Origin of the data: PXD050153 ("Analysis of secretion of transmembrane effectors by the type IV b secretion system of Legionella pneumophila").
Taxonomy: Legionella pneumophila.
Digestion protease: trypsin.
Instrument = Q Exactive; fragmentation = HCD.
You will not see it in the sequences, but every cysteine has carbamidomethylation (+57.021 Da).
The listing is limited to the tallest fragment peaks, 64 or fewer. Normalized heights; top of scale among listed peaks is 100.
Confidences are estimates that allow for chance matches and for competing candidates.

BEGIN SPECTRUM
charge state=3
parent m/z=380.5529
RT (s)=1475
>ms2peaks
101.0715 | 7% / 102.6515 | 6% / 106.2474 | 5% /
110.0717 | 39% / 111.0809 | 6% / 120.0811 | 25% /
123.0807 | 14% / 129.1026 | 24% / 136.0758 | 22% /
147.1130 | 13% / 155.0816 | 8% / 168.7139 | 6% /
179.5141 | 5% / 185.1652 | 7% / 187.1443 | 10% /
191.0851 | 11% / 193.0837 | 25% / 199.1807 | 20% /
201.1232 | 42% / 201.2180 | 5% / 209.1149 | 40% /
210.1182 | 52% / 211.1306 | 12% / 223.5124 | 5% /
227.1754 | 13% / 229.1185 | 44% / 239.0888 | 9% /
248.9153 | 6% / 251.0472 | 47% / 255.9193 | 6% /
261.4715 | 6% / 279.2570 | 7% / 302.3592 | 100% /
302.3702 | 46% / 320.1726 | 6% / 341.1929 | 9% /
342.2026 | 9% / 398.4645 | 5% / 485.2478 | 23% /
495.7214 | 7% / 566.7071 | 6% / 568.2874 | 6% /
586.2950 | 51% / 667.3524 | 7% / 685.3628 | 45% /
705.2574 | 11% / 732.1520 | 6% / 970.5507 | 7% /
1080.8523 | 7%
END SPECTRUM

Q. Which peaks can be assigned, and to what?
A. 147.1130 y1 +K | 341.1929 y3 +HG | 485.2478 y5 +GS | 586.2950 y6 +T | 685.3628 y7 +V | 229.1185 b2 +ID | 342.2026 b3 +L | 129.1026 y1-H2O | 568.2874 y6-H2O | 667.3524 y7-H2O | 201.1232 a2 | 110.0717 immonium H

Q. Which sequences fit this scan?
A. IDLIVTGSHGK (confident, 99%)